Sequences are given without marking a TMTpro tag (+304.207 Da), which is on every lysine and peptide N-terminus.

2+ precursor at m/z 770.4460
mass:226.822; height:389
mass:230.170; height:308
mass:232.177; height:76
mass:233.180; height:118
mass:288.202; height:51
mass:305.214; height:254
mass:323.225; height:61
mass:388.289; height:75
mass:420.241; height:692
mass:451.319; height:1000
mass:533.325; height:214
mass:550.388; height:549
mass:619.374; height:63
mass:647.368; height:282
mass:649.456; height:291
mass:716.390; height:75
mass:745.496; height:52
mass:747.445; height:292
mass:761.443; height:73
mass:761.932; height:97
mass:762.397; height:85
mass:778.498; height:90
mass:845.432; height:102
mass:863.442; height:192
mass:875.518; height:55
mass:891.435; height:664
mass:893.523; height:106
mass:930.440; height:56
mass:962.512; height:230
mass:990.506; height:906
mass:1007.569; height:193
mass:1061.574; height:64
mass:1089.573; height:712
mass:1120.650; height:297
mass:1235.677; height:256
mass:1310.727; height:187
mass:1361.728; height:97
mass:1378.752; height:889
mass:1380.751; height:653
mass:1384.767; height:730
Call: DLNS(+27.99)EVVK [probable]
PTMs: formylation on S4
Chemical formula: C55[13C]14H116N12[15N]4O22
Precursor mass error: -1.7 ppm
Cleavages seen: 7 of 7
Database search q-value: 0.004
Precursor neutral mass: 1538.877 Da
Matched peaks:
cleaved tag	305.214
b1	420.241
y1	451.319
b2	533.325
y2	550.388
a3	619.374
b3	647.368
y3	649.456
prec-H2O 2+	761.443
prec-NH3 2+	761.932
b4	762.397
y4	778.498
a5	863.442
y5-H2O	875.518
b5	891.435
y5	893.523
a6	962.512
b6	990.506
y6	1007.569
a7	1061.574
b7	1089.573
y7	1120.650

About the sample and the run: Digestion of the proteins employed trypsin. Which instrument? Orbitrap Fusion Lumos.